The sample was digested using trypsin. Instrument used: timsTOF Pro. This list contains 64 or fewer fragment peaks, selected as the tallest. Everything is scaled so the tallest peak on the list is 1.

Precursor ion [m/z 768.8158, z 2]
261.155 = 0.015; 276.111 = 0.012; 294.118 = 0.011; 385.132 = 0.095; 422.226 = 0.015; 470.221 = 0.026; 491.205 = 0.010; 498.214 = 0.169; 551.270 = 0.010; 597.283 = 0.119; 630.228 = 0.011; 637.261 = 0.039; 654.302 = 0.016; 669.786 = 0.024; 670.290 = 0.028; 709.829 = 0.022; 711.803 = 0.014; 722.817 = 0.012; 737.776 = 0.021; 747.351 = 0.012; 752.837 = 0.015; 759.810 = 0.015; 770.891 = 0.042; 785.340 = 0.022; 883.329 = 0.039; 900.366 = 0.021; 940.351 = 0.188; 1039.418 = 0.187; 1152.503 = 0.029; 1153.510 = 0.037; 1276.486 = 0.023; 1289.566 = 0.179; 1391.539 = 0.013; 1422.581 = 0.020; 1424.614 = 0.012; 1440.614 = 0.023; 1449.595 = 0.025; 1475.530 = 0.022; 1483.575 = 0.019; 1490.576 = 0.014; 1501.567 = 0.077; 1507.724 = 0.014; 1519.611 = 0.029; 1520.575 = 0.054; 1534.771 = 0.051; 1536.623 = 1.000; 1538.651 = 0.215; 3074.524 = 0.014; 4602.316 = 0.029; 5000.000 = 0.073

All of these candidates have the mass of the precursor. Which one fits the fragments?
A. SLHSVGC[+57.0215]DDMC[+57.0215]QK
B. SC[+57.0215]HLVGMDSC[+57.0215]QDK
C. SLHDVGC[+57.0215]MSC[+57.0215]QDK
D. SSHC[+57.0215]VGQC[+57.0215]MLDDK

Option B, SC[+57.0215]HLVGMDSC[+57.0215]QDK. The counts of b and y ions that match are 1 for A, 13 for B, 3 for C and 1 for D.

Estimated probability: 0.99
Ions assigned: 385.132 = b3; 470.221 = a4; 498.214 = b4; 597.283 = b5; 637.261 = y5; 654.302 = b6; 759.810 = prec-H2O^2; 785.340 = b7; 883.329 = y7; 900.366 = b8; 940.351 = y8; 1039.418 = y9; 1152.503 = y10; 1153.510 = y10 13C; 1289.566 = y11; 1449.595 = y12; 1536.623 = prec